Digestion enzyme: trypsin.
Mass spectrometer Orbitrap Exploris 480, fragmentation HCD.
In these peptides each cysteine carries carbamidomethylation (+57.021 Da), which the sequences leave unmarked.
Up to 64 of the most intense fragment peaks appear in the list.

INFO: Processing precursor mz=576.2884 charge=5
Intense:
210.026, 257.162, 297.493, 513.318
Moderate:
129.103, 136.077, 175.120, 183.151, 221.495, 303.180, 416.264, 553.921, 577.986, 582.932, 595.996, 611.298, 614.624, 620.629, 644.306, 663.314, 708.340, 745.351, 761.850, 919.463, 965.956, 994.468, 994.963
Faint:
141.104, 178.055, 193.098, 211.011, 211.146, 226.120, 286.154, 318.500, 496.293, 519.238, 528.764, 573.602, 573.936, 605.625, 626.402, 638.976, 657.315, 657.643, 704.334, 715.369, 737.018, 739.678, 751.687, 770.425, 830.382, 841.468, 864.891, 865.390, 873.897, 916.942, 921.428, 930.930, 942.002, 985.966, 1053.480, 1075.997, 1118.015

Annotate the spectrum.
175.120 y1 +R, 303.180 y2 +Q, 416.264 y3 +L, 513.318 y4 +P, 257.162 y4^2+, 626.402 y5 +L, 919.463 b8, 528.764 b9^2+ +H, 704.334 b12^2+ +STY, 761.850 b13^2+ +D, 830.382 b14^2+ +H, 553.921 b14^3+, 873.897 b15^2+ +S, 582.932 b15^3+, 620.629 b16^3+ +L, 965.956 b17^2+ +A, 644.306 b17^3+, 994.468 b18^2+ +G, 663.314 b18^3+, 1075.997 b19^2+ +Y, 286.154 y2-NH3, 496.293 y4-NH3, 226.120 b2-NH3, 745.351 b6-H2O, 864.891 b15-H2O^2+, 865.390 b15-NH3^2+, 921.428 b16-H2O^2+, 1118.015 b20-NH3^2+, 183.151 int LP-CO, 211.146 int LP, 136.077 immonium Y, 994.963 b18^2+ iso1

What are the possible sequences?
1) KNEEVYGVHSTYDHSLAGYTLPLQR, very high